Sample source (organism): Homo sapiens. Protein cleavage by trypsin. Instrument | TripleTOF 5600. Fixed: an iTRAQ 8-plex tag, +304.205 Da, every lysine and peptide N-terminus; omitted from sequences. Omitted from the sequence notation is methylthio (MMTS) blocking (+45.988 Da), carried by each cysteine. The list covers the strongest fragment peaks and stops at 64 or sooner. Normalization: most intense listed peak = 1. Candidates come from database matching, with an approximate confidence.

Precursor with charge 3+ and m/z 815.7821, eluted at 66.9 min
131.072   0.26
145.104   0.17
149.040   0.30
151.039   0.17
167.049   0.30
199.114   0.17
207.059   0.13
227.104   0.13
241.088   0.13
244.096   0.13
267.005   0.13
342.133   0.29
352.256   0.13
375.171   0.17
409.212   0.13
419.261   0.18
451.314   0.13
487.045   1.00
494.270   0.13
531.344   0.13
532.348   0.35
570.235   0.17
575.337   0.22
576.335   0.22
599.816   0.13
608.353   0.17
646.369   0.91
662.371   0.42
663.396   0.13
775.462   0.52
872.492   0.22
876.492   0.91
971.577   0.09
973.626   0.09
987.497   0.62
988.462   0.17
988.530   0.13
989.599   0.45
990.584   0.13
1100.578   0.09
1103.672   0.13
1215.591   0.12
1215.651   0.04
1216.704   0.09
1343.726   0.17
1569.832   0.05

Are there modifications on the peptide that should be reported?
No, there is none to report.

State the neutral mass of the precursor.
Subtract 1.00728 from the m/z and multiply the result by 3: 2444.324 Da.

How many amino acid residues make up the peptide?
The peptide has 19 residues.

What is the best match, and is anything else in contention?
NLNPEDIDQLITISGMVIR
P(correct): 0.99

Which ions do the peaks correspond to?
575.337 → y5
662.371 → y6
775.462 → y7
876.492 → y8
989.599 → y9
419.261 → b1
532.348 → b2
872.492 → b5
987.497 → b6
1100.578 → b7
1569.832 → b11
971.577 → y9-H2O
342.133 → internal PED
375.171 → internal SGMV

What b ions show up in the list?
b1, b2, b5, b6, b7 and b11.

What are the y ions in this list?
y5, y6, y7, y8 and y9.

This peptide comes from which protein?
DNA replication licensing factor MCM4 (MCM4, P33991), residues 273 to 291.